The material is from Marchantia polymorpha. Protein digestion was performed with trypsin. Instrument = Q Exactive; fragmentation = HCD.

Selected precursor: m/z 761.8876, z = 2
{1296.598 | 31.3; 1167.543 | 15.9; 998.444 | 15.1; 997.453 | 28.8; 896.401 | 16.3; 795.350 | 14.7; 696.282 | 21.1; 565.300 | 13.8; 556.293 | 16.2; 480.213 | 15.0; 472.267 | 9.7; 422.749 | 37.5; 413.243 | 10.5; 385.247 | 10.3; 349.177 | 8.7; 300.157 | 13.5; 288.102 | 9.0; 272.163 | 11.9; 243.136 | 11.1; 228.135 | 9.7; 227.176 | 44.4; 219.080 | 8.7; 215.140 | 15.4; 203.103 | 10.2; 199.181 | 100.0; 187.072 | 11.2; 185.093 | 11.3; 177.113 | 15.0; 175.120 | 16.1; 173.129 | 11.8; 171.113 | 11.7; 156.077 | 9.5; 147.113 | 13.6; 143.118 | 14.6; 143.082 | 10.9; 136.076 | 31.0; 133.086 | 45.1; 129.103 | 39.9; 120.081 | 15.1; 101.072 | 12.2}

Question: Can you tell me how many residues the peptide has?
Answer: Residues: 14.

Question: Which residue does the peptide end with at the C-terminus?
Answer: K, that is, lysine.

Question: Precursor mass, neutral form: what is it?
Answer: Take the m/z, subtract 1.00728, multiply what remains by 2, and you get 1521.761 Da.

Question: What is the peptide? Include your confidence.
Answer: IIEGLTTVTDMSDK (high)

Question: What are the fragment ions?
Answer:
ion	m/z
y1	147.11
y3	349.18
y4	480.21
y6	696.28
y7	795.35
y8	896.40
y9	997.45
y11	1167.54
y12	1296.60
b2	227.18
b4	413.24
y1-H2O	129.10
a2	199.18
a4	385.25
internal GL-CO	143.12
internal GL	171.11
internal TT-H2O	185.09
internal EG	187.07
internal TT	203.10
internal LT	215.14
internal MS	219.08
internal IE	243.14
internal GLT	272.16
internal IEG	300.16

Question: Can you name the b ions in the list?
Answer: b2 and b4.